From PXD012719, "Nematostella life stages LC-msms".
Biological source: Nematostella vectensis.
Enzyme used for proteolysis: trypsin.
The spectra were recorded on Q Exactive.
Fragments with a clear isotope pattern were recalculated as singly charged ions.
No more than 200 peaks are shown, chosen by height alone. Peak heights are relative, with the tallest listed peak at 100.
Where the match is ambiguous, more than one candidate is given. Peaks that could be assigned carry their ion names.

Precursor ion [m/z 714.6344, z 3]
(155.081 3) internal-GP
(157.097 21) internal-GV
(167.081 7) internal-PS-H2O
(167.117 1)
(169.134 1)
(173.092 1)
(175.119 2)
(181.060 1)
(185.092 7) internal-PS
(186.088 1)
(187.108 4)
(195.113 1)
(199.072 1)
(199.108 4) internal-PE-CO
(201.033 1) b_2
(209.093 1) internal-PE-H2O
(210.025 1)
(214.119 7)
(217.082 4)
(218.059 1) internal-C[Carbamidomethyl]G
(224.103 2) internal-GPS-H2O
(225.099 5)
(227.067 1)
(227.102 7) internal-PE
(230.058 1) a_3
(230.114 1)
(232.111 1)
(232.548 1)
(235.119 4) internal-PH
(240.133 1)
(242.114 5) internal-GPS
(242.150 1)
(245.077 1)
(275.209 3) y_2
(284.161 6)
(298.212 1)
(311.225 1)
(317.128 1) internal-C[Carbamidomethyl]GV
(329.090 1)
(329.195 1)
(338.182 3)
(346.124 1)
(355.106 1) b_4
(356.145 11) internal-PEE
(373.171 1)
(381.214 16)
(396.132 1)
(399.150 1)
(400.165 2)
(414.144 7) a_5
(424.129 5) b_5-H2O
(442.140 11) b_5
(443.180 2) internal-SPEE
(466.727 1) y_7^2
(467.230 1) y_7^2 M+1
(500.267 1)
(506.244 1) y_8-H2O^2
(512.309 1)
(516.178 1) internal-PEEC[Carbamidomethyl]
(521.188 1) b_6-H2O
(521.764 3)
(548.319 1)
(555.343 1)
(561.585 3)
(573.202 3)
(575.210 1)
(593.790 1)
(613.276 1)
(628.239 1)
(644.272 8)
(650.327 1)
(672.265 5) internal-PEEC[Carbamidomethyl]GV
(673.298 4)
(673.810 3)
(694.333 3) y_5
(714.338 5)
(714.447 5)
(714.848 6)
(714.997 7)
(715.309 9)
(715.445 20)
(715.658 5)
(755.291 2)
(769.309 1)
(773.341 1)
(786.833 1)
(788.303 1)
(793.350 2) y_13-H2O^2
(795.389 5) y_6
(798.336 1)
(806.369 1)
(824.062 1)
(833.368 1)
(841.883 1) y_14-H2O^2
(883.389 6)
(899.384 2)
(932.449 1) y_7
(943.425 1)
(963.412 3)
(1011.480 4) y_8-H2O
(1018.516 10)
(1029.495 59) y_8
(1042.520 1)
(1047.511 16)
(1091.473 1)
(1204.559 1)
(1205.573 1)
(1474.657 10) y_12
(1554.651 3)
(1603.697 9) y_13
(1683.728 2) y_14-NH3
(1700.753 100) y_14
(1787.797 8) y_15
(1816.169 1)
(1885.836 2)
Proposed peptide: C[Pyro-carbamidomethyl]GGPSPEEC[Carbamidomethyl]GVPHTC[Carbamidomethyl]C[Carbamidomethyl]VKK
Confidence: 70%
Lower-ranked matches: none